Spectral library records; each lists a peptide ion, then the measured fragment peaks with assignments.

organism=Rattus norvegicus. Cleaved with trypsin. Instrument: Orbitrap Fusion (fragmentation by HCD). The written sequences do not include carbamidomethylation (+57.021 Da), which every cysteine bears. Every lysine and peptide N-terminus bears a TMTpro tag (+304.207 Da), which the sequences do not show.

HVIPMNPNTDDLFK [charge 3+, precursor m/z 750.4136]
peak 153.102 / 0.108;
peak 167.081 / 0.053;
peak 184.108 / 0.037 [int(NP-CO)];
peak 195.076 / 0.063;
peak 201.106 / 0.128 [int(PM-CO)];
peak 212.103 / 0.164 [int(NP)];
peak 221.640 / 0.039 [b1^2];
peak 229.101 / 0.151 [int(PM)];
peak 230.170 / 0.075;
peak 271.174 / 0.049 [b2^2];
peak 305.214 / 0.107 [intact tag];
peak 313.150 / 0.053 [int(PNT)];
peak 313.719 / 0.041;
peak 315.148 / 0.044;
peak 327.716 / 0.053 [b3^2];
peak 343.143 / 0.229 [int(PMN)];
peak 388.288 / 0.055;
peak 411.151 / 0.043;
peak 414.278 / 0.186 [a1];
peak 428.177 / 0.069 [int(PNTD)];
peak 441.270 / 0.044;
peak 442.273 / 0.852 [b1];
peak 451.320 / 0.525 [y1];
peak 508.168 / 0.037;
peak 513.347 / 0.182 [a2];
peak 525.194 / 0.060;
peak 526.178 / 0.067;
peak 540.339 / 0.050;
peak 541.342 / 1.000 [b2];
peak 543.204 / 0.098 [int(PNTDD)];
peak 598.388 / 0.496 [y2];
peak 626.431 / 0.142 [a3];
peak 653.423 / 0.047;
peak 654.426 / 0.845 [b3];
peak 695.369 / 0.041;
peak 711.472 / 0.145 [y3];
peak 826.500 / 0.081 [y4];
peak 941.527 / 0.054 [y5];
peak 996.562 / 0.067 [b6];
peak 1042.574 / 0.039 [y6]
Match confidence: confident

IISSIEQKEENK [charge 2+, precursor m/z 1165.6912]
peak 138.055 / 0.138;
peak 175.119 / 0.058;
peak 175.157 / 0.050;
peak 204.087 / 0.075;
peak 230.170 / 0.445;
peak 305.215 / 0.570 [intact tag];
peak 305.224 / 0.047;
peak 388.288 / 0.197;
peak 390.304 / 0.560 [a1];
peak 417.296 / 0.059;
peak 418.299 / 1.000 [b1];
peak 451.320 / 0.350 [y1];
peak 531.383 / 0.420 [b2];
peak 548.374 / 0.065;
peak 565.364 / 0.145 [y2];
peak 618.415 / 0.200 [b3];
peak 622.274 / 0.047;
peak 676.398 / 0.066 [y3-H2O];
peak 687.438 / 0.182 [b4-H2O];
peak 694.407 / 0.128 [y3];
peak 705.448 / 0.142 [b4];
peak 720.991 / 0.067;
peak 721.027 / 0.065;
peak 754.551 / 0.051;
peak 800.520 / 0.070 [b5-H2O];
peak 805.438 / 0.066 [y4-H2O];
peak 823.451 / 0.101 [y4];
peak 947.573 / 0.103 [b6];
peak 1075.630 / 0.079 [b7];
peak 1255.749 / 0.091 [y5];
peak 1366.785 / 0.062 [y6-NH3];
peak 1507.932 / 0.063 [b8];
peak 1756.964 / 0.062;
peak 1766.024 / 0.079 [b10];
peak 1913.085 / 0.056 [y11];
peak 2014.117 / 0.058;
peak 2018.124 / 0.047;
peak 2155.225 / 0.099;
peak 2157.232 / 0.099;
peak 2172.243 / 0.191
Match confidence: confident